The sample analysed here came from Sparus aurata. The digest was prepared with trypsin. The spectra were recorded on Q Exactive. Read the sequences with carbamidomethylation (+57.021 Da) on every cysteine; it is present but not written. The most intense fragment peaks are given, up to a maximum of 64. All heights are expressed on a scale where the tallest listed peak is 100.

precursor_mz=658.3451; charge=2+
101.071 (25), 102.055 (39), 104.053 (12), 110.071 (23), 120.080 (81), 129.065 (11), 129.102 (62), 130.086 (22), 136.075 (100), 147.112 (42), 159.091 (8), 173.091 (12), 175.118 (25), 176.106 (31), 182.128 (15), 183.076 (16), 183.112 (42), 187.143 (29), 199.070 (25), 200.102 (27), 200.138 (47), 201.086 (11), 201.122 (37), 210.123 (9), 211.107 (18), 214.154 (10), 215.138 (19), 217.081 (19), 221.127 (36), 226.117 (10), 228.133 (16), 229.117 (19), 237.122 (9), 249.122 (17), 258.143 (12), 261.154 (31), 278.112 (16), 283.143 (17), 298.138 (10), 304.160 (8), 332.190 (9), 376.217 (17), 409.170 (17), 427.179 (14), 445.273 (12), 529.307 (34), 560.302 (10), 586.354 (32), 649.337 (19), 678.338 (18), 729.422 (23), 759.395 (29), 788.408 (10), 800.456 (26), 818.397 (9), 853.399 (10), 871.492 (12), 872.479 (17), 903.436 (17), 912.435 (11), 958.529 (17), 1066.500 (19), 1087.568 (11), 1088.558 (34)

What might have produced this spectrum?
  QVSELAQDLANK, high

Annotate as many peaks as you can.
a1 (101.071), imm(E) (102.055), y1-18 (129.102), y1-17 (130.086), y1 (147.112), a2 (200.138), b2-18 (210.123), b2-17 (211.107), b2 (228.133), y2 (261.154), b3-17 (298.138), y3 (332.190), b4-17 (427.179), y4 (445.273), y5 (560.302), precursor-18^2+ (649.337), y7 (759.395), b8-18 (853.399), y8 (872.479), y10 (1088.558)
Likely co-fragmented peptide: FTYDSDPITQK (2+, m/z 657.81): b2 (249.122), y3 (376.217), y5 (586.354), y7 (788.408), y8 (903.436), y9 (1066.500)